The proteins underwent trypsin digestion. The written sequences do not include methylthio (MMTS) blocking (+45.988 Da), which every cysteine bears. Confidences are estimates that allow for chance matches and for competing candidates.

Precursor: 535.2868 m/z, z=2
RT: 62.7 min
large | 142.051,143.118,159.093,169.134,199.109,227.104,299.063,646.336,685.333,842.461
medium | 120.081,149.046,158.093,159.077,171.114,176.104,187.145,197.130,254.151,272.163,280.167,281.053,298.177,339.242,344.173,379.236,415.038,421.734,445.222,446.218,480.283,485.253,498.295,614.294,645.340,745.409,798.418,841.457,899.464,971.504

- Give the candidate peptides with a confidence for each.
  GLTIAEYFR (confidence 0.98)

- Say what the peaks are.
  immonium F = 120.081, a2 = 143.118, y1-NH3 = 158.093, b2 = 171.114, b3-H2O = 254.151, b3 = 272.163, y3 = 485.253, y4 = 614.294, y5 = 685.333, y6 = 798.418, y7 = 899.464